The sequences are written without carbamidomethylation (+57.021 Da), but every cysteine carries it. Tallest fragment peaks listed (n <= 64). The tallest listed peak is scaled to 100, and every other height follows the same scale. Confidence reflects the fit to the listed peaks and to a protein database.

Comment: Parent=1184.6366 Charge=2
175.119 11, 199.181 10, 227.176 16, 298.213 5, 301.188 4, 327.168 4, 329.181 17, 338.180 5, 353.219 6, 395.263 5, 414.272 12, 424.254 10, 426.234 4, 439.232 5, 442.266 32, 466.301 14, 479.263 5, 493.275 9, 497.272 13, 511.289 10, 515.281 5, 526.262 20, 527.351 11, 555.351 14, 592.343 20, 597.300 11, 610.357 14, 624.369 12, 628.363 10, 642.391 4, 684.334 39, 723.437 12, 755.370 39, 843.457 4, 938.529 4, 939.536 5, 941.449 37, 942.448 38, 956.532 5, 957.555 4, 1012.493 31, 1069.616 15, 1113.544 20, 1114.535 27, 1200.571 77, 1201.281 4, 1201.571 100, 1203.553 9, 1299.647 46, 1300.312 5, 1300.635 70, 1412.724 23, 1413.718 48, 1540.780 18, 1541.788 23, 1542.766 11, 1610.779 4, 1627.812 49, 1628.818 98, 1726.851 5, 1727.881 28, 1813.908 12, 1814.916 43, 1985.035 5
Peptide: ILASGLSVSQLVSTAWASASTYR (prob. 0.99)
PTMs: none | Chemical formula: C105H170N28O34 | Calculated mass: 2367.2434 Da | Precursor error: +6.4 ppm | Share of listed intensity explained: 61% | Protein match: Catalase-peroxidase (katG, A0A117XMT1) | Residues: 450-472
Interpreted peaks: 175.119 -> y1; 338.180 -> y2; 439.232 -> y3; 526.262 -> y4; 597.300 -> y5; 684.334 -> y6; 755.370 -> y7; 941.449 -> y8; 1012.493 -> y9; 1113.544 -> y10; 1200.571 -> y11; 1299.647 -> y12; 1412.724 -> y13; 1540.780 -> y14; 1627.812 -> y15; 1813.908 -> y17; 227.176 -> b2; 298.213 -> b3; 442.266 -> b5; 555.351 -> b6; 642.391 -> b7; 956.532 -> b10; 1069.616 -> b11; 1610.779 -> y15-NH3; 424.254 -> b5-H2O; 624.369 -> b7-H2O; 723.437 -> b8-H2O; 938.529 -> b10-H2O; 199.181 -> a2; 414.272 -> a5; 329.181 -> int SQL; 942.448 -> y8 M+1; 1201.571 -> y11 M+1; 1541.788 -> y14 M+1

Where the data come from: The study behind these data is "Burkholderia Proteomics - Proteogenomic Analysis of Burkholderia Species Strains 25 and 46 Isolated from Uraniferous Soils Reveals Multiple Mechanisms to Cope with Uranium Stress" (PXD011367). Organism of origin: Burkholderia sp. H5.7(2011). Experimental condition: strain: SRS-46; genome: SAMN08567954; material: cells; treatment: untreated (no uranium); dose: 0 µM uranium; time: 1 day; medium: 4 M medium with 0.04% yeast extract. Protease for the digest: trypsin. Acquired on Q Exactive.